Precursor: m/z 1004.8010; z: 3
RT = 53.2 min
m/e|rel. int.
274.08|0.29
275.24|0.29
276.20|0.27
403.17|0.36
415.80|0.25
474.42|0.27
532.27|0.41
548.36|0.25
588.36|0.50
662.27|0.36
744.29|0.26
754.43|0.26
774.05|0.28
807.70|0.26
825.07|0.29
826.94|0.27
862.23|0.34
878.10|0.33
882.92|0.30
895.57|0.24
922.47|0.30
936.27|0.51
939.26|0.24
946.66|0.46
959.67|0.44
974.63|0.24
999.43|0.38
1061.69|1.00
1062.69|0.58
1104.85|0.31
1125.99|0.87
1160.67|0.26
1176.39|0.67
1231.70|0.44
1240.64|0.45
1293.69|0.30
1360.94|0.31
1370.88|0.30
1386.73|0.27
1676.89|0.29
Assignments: 1061.69 is y10 | 1125.99 is y23^2 | 1176.39 is y24^2 | 1062.69 is y10+i | 588.36 is y5 | 946.66 is y9 | 1240.64 is y25^2 | 1231.70 is y12 | 959.67 is y19^2 | 532.27 is b4 | 403.17 is b3 | 1676.89 is y17 | 274.08 is b2 | 275.24 is y2 | 1160.67 is y11 | 744.29 is b6-H2O
Peptide matches:
  IC(cam)EEETGSTSIQAADSTAVN(deam)GSITPTDKK at M+1, more likely than not
  IC(cam)EEETGSTSIQ(deam)AADSTAVN(deam)GSITPTDKK, less likely
From protein: Cytokine-like nuclear factor N-PAC (GLYR1, Q49A26)
Protein positions: 241-269
Species: Homo sapiens

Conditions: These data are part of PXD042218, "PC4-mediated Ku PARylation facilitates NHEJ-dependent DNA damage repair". Taxon: Homo sapiens. Experimental condition: strain: Huh7; material: cell lysate; treatment: immunoprecipitation with anti-PC4 antibody; extract: anti-PC4 immunoprecipitate. Proteins were cut into peptides with trypsin. Fragment spectra were generated by HCD and measured on Orbitrap Fusion. MS2 resolution: low (0.5 m/z tolerance).